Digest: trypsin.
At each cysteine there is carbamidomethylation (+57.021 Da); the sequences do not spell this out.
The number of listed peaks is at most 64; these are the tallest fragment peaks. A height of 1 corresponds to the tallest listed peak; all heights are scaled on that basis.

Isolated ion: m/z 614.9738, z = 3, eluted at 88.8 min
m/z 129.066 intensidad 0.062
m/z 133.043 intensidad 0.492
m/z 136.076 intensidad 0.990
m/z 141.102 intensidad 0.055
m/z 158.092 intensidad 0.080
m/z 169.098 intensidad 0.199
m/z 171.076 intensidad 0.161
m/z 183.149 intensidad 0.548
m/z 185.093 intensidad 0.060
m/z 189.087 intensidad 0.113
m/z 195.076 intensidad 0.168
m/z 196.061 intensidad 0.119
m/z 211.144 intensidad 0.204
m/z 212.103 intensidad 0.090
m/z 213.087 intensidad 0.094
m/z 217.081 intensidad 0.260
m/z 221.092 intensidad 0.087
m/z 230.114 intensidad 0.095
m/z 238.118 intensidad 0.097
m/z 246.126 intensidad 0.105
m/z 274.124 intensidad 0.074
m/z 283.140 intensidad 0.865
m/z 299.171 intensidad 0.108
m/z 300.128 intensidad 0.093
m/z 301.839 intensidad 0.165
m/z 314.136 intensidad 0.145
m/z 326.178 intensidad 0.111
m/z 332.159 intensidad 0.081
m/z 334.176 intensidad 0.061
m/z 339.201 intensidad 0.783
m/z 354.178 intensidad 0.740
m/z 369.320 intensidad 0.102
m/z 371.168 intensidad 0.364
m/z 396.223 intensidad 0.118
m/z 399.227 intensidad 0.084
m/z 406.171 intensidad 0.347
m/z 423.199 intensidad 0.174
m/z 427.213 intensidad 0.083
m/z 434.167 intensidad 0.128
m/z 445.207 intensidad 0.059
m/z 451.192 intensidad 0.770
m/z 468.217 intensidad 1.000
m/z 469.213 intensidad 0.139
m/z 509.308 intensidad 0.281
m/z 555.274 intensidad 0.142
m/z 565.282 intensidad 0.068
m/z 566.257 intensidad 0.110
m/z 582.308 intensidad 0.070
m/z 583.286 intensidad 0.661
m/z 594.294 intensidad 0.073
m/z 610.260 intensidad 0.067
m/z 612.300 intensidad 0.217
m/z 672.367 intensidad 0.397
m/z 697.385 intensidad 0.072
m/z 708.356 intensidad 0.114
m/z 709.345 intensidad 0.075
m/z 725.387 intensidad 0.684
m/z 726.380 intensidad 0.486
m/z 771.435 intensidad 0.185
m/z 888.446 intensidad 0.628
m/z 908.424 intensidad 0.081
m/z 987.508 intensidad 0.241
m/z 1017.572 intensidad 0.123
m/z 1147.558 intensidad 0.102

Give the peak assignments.
133.04 C(cam) immonium | 136.08 Y immonium | 189.09 a2 | 212.10 y2-H2O | 213.09 y2-NH3 | 217.08 b2 | 230.11 y2 | 283.14 y3-H2O | 299.17 int IQG | 300.13 int NAN | 314.14 b3 | 334.18 int GLY | 339.20 int PIQ | 354.18 int PANA | 371.17 int ANAN | 396.22 int PIQG | 399.23 a4 | 427.21 b4 | 469.21 y5-NH3 | 509.31 int PIQGL | 555.27 b5 | 566.26 y6-NH3 | 583.29 y6 | 594.29 b6-H2O | 612.30 b6 | 697.39 a7 | 708.36 b7-NH3 | 725.39 b7 | 888.45 b8 | 987.51 b9 | 1147.56 b10

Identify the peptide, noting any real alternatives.
TDPIQGLYVCLPANANP, 99%

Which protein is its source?
Uncharacterized protein (SMACR_07978, A0A8S8ZTL5), residues 97 to 113.

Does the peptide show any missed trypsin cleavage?
No, none.

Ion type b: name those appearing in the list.
b2, b3, b4, b5, b6, b7, b8, b9 and b10.